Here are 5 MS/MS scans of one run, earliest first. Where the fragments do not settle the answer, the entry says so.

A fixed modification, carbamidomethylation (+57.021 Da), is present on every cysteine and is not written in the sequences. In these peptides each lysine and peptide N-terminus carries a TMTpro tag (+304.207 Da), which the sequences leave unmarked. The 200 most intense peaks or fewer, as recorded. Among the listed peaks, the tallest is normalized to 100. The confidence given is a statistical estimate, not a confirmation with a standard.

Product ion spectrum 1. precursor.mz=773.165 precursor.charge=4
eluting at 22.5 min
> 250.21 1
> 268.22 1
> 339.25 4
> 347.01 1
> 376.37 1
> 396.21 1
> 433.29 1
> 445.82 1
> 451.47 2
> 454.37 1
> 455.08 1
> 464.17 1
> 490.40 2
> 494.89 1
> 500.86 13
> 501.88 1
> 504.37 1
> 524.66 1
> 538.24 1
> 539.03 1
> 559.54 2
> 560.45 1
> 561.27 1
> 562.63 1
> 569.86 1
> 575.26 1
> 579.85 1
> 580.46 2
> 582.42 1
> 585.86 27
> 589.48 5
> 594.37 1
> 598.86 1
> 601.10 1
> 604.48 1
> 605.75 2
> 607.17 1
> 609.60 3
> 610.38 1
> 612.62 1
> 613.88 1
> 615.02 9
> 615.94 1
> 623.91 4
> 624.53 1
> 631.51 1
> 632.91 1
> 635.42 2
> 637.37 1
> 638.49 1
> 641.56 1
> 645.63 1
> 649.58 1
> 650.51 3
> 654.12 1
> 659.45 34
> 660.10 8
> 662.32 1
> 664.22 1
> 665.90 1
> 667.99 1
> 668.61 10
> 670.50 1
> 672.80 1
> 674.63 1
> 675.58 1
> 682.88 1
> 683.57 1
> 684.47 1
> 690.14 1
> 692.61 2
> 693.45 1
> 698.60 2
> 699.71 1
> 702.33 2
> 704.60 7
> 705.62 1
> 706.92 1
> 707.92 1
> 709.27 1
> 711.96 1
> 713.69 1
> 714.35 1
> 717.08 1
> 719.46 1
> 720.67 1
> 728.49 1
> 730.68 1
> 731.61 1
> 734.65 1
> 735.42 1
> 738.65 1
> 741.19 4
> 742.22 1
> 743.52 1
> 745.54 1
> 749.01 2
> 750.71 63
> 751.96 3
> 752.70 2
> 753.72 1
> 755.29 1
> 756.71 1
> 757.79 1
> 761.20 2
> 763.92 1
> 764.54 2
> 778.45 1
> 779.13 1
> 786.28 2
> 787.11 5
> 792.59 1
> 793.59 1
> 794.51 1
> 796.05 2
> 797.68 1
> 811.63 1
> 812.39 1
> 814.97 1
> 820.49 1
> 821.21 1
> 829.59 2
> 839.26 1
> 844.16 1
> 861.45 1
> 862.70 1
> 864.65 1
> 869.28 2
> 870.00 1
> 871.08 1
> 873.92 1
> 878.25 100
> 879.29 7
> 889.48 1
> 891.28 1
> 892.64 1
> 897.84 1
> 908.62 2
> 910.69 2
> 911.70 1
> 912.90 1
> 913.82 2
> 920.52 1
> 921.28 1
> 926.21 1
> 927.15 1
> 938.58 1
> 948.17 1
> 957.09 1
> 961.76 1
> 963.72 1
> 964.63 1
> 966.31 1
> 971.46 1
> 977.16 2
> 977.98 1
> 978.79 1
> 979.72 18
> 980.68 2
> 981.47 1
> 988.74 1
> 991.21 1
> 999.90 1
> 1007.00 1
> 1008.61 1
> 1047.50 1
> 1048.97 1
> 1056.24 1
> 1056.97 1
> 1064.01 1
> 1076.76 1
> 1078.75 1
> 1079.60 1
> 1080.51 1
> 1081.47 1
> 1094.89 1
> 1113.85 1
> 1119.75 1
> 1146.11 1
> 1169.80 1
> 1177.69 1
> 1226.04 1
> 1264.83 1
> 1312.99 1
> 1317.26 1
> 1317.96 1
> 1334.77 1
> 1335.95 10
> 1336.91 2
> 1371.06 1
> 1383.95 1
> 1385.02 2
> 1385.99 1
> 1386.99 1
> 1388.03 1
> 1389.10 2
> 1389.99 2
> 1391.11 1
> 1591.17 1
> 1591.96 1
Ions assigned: y_15(3+) 585.86; y_16(3+) 609.60; b_11(2+) 668.61; y_11(2+) 702.33; y_19(3+) 704.60; y_12(2+) 750.71; y_13(2+) 786.28; b_14-H2O(2+) 787.11; b_14(2+) 796.05; y_15(2+) 878.25; b_6 908.62; b_7 979.72; b_7 iso1 980.68; b_11 1335.95; b_11 iso1 1336.91
Interpretation: AQTSTDAPTSAPSAPPSTPTPSAGKR (99%)

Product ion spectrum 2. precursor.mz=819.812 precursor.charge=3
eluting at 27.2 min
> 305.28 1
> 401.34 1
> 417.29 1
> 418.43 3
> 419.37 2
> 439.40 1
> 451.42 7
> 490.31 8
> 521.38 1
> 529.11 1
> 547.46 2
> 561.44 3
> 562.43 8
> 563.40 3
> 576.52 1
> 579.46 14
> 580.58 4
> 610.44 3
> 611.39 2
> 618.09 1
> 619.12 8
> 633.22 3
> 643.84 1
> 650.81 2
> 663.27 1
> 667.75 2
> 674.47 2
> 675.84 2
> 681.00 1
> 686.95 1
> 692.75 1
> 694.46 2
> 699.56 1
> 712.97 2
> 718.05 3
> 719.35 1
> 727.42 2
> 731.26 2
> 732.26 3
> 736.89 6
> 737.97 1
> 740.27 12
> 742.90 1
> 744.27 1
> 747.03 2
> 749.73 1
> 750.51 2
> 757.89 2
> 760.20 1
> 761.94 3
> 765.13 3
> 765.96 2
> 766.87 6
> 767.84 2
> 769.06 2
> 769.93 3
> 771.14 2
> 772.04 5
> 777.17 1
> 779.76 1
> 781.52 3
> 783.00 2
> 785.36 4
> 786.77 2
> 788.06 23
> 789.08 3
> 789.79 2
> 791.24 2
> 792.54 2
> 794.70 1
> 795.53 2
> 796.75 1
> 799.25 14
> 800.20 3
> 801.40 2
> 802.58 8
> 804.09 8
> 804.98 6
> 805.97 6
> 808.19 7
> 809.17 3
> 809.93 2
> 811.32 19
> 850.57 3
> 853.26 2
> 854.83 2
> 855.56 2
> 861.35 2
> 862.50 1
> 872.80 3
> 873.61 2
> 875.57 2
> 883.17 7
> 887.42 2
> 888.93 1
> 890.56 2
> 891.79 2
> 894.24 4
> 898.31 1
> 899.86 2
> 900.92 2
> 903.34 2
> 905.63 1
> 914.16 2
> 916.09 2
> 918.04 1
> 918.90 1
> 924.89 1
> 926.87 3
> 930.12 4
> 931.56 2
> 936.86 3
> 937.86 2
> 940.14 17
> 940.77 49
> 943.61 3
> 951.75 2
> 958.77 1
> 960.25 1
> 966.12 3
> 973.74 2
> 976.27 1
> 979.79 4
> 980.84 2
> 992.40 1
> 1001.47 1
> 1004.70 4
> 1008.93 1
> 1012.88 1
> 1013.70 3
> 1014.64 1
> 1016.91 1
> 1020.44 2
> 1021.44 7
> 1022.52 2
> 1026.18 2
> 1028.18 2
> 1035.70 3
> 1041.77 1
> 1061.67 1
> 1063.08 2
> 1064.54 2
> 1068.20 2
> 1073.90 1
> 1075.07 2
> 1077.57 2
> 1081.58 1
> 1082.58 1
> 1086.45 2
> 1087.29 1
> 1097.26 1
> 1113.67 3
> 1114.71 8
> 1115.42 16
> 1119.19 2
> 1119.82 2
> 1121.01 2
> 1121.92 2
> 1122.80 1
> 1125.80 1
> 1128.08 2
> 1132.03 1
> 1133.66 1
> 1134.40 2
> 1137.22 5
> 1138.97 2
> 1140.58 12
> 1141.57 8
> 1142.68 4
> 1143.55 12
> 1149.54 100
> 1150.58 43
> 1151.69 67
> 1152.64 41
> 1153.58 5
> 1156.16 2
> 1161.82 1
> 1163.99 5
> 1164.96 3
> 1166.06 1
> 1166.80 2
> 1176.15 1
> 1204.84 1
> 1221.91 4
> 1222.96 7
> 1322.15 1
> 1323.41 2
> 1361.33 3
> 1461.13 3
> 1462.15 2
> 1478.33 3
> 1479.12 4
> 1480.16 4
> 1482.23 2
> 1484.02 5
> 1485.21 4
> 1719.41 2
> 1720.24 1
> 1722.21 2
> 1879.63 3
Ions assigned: b_1 418.43; y_1 451.42; b_3(2+) or y_5(2+) 490.31; y_2 579.46; y_2 iso1 580.58; y_7(2+) 619.12; b_7(2+) or y_9(2+) 740.27; y_10(2+) 804.09; b_2 850.57; b_10(2+) 940.14; b_5 1221.91
Interpretation: IKELEQEREDQK (90%)

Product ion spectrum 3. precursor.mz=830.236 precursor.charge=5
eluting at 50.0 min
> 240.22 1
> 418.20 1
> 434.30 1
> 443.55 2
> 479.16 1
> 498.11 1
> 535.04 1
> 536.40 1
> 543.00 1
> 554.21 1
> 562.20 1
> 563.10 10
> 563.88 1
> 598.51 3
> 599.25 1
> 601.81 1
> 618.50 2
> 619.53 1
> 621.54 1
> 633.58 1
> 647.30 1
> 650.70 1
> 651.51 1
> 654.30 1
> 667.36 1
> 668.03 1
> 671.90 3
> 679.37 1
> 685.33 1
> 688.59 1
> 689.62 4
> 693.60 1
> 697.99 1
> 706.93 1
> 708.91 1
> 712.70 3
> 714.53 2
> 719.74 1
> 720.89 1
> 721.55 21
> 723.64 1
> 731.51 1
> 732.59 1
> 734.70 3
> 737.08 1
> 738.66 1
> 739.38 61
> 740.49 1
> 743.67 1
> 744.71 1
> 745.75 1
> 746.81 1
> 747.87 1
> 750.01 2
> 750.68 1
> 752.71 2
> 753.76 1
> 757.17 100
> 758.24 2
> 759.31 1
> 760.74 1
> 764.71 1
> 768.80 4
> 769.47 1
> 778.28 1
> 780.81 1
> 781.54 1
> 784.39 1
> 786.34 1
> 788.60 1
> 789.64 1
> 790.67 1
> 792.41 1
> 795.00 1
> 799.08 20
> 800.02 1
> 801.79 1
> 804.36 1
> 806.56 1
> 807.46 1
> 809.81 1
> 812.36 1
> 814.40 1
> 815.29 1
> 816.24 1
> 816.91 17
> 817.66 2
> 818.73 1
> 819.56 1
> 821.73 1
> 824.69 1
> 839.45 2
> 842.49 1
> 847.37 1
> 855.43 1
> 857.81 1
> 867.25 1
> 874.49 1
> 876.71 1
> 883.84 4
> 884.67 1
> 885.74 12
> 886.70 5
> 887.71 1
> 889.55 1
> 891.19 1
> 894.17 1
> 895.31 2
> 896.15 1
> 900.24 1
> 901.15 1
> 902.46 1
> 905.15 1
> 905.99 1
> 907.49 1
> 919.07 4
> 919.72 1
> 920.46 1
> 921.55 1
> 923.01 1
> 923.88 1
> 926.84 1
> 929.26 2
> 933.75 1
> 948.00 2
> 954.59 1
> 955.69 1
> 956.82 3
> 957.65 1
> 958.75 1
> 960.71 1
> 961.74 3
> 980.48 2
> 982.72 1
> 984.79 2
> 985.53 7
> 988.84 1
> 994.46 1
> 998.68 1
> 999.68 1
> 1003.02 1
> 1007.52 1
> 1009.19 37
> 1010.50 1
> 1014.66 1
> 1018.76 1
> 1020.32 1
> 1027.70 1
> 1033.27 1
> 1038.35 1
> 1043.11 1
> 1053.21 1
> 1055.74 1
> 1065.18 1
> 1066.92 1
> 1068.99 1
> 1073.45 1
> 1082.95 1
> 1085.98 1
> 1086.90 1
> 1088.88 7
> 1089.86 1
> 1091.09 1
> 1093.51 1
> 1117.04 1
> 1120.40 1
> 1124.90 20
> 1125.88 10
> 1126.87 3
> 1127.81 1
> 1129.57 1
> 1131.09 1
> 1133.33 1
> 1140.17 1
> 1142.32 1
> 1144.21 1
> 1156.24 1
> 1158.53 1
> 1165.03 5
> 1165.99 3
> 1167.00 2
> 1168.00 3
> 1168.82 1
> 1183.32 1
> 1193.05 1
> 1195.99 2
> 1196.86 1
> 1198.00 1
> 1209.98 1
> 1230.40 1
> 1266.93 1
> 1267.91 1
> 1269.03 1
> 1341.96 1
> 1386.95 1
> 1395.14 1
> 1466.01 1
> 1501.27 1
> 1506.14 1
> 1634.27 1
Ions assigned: y_12(2+) 563.10; y_13(2+) 598.51; b_4-H2O 712.70; y_7-NH3 714.53; y_9 885.74; y_9 iso1 886.70; y_10 956.82; y_10 iso1 957.65; y_12 1124.90; y_12 iso1 1125.88
Interpretation: SLPQGHFQERPETHSVPAPGGPAAQAAPAAPGLSLGEGR (60%)

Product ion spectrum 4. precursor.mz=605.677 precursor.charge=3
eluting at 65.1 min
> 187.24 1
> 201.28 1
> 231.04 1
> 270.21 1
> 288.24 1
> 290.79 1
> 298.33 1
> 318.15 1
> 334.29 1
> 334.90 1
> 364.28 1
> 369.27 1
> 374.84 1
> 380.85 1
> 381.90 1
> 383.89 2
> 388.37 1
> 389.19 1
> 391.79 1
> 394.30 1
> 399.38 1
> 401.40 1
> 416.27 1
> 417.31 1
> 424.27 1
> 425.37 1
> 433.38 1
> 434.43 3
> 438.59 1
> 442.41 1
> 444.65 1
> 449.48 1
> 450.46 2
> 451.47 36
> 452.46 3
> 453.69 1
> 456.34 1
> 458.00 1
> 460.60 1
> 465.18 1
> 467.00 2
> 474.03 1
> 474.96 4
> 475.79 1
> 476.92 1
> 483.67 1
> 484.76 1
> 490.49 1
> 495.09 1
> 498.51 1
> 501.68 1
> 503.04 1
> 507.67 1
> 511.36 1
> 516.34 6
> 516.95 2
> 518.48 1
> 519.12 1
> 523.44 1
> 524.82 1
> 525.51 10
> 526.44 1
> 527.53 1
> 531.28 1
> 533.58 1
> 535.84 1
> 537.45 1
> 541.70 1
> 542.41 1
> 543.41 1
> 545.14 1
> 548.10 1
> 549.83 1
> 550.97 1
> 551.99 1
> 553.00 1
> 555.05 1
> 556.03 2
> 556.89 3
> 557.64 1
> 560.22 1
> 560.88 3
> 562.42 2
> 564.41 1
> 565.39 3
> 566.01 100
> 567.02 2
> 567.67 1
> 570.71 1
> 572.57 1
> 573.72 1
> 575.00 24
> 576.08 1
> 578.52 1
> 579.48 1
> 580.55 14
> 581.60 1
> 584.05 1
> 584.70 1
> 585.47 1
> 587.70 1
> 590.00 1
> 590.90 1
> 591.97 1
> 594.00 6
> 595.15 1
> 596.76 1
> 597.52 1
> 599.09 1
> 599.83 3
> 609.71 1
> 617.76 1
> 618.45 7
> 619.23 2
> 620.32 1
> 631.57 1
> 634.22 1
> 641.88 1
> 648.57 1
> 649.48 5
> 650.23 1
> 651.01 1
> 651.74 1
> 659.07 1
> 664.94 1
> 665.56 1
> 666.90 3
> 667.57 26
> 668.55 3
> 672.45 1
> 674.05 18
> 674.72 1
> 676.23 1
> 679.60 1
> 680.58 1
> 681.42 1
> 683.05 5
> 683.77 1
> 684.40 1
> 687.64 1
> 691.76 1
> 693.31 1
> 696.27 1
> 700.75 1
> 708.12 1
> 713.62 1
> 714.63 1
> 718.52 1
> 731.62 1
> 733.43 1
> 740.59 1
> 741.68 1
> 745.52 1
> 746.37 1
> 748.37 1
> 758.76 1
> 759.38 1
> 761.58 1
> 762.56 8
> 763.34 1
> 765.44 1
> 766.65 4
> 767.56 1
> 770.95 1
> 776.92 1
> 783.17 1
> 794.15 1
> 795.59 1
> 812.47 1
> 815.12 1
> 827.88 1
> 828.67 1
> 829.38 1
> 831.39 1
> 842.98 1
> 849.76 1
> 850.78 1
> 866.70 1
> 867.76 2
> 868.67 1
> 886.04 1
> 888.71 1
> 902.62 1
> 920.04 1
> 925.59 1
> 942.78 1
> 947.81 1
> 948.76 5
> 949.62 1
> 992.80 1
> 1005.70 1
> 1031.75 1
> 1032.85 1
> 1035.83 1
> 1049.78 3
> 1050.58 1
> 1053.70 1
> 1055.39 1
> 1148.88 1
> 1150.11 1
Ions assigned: y_1 451.47; y_1 iso1 452.46; b_5(2+) 474.96; b_6-H2O(2+) 516.34; b_6(2+) 525.51; b_7-H2O(2+) 566.01; b_7(2+) or y_7-H2O(2+) 575.00; y_2 580.55; y_2 iso1 581.60; p-H2O(3+) 599.83; b_8(2+) 618.45; b_3 649.48; y_3 667.57; y_3 iso1 668.55; b_9-H2O(2+) 674.05; b_4 762.56; y_4 766.65; y_4 iso1 767.56; b_5 948.76; b_5 iso1 949.62; b_6 1049.78
Interpretation: ETNIWTVSEK (99%)

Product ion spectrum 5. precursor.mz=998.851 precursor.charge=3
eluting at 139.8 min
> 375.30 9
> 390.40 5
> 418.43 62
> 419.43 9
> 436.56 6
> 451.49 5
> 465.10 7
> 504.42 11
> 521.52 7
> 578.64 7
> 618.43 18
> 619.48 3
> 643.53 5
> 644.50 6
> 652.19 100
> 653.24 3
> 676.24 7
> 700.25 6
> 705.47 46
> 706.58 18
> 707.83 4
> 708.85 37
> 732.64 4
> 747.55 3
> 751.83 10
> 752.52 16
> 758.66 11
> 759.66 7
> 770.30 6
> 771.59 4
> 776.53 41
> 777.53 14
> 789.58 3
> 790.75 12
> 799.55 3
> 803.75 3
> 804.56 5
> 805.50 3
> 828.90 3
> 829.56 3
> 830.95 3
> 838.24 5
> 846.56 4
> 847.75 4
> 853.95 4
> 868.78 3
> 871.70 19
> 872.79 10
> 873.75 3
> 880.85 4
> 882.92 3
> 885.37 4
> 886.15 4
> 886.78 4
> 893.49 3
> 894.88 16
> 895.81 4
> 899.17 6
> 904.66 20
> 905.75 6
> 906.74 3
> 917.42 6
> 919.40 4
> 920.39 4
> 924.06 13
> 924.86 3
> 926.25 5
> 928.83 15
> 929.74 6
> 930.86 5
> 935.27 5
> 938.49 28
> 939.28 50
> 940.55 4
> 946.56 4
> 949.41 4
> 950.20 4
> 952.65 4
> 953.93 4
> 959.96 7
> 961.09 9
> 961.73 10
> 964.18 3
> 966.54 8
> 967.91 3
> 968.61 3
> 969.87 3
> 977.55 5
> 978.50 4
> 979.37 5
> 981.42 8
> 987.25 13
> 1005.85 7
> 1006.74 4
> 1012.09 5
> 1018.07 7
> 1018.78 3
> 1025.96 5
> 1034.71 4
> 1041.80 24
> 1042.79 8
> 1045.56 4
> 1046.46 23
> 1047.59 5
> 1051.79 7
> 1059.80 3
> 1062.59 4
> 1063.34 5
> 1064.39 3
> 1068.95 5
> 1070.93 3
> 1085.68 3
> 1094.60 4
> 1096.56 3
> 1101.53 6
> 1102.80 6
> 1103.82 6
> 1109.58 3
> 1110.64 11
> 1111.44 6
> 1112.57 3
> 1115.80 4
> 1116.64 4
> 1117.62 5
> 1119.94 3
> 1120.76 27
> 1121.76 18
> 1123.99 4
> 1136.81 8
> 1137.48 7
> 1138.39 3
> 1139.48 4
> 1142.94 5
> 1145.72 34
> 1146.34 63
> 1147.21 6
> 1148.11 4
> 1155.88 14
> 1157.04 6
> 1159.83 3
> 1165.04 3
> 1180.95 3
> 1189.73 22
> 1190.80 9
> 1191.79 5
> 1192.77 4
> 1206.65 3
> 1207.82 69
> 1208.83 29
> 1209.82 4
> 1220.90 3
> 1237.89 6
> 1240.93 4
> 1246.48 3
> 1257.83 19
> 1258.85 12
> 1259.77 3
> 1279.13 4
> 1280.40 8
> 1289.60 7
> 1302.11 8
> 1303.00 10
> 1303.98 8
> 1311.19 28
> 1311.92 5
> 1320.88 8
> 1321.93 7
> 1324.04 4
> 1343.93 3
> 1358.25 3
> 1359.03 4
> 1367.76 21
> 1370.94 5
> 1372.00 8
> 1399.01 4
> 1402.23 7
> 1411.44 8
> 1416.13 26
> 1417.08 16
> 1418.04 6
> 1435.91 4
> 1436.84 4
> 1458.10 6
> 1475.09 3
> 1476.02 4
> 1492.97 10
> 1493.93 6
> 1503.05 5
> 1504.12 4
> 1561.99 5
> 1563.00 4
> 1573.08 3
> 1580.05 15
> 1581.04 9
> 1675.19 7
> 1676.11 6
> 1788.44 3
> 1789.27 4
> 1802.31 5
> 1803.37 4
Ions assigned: y_3 375.30; b_1 418.43; b_1 iso1 419.43; y_4 504.42; y_5 618.43; y_5 iso1 619.48; b_3 644.50; b_9(2+) or y_12-H2O(2+) 652.19; y_6 705.47; y_6 iso1 706.58; b_10(2+) 708.85; b_4 758.66; b_4 iso1 759.66; y_7 776.53; y_7 iso1 777.53; y_15(2+) 790.75; b_5 871.70; b_5 iso1 872.79; b_14(2+) 894.88; y_8 904.66; y_8 iso1 905.75; b_6 928.83; b_6 iso1 929.74; b_15(2+) 938.49; b_7 1041.80; b_7 iso1 1042.79; b_17(2+) 1046.46; y_10 1120.76; y_10 iso1 1121.76; b_19(2+) 1145.72; b_8 1155.88; b_8 iso1 1157.04; y_11 1207.82; y_11 iso1 1208.83; b_9 1303.00; b_9 iso1 1303.98; y_12 1320.88; y_12 iso1 1321.93; b_10 1416.13; b_10 iso1 1417.08; y_13 1435.91; y_14 1492.97; y_14 iso1 1493.93; b_11 1503.05; b_11 iso1 1504.12
Interpretation: IPENLGLNFISGDISDTQASNELSR (99%)

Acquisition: The biological material was derived from Homo sapiens. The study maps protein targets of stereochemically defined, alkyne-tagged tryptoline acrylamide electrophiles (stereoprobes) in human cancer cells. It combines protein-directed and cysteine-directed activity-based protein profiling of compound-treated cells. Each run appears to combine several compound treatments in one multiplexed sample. Human cancer cells treated with alkynylated stereoprobes; labelled proteins enriched and analysed by multiplexed chemoproteomic LC-MS/MS on Orbitrap Fusion/Eclipse. Recorded for this sample: strain: Ramos; material: cells. Cleaved with trypsin. Fragmentation technique: CID. The fragment scans are low resolution (about ±0.5 m/z).